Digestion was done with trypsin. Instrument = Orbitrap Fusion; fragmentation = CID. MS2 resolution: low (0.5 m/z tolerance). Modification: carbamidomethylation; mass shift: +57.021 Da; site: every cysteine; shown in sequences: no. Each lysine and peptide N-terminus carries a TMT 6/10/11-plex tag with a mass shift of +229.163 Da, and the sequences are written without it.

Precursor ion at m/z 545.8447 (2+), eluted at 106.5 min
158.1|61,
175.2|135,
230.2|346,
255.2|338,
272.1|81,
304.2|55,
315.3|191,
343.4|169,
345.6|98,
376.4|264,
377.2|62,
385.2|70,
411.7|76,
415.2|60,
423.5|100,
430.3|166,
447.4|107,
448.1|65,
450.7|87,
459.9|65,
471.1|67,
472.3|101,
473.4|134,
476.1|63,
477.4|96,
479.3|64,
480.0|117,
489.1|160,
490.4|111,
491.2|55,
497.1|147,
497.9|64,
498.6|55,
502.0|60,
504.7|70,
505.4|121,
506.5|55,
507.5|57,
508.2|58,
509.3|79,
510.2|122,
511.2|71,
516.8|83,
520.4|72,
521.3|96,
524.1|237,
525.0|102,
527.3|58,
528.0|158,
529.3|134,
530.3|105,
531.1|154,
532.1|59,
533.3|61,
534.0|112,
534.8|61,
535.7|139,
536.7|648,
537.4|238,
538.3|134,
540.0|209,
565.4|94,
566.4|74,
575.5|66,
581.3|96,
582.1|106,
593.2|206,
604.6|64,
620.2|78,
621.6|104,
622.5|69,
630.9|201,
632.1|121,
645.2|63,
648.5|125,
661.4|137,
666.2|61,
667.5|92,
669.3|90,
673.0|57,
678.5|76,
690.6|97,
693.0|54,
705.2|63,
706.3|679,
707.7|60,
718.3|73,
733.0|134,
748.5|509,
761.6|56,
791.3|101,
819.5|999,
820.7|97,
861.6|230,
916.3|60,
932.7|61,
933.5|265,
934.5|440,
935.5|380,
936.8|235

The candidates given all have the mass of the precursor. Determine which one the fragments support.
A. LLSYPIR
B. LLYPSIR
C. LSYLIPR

LSYLIPR, option C.

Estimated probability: 99%
Ions assigned:
b_5	819.5
b_4	706.3
prec-H2O^2	536.7
y_6	748.5
b_3	593.2
a_1	315.3
b_1	343.4
b_2	430.3
y_5	661.4
y_1	175.2
b_5 isotope	820.7
a_3	565.4
y_2	272.1
y_3	385.2
y_1-NH3	158.1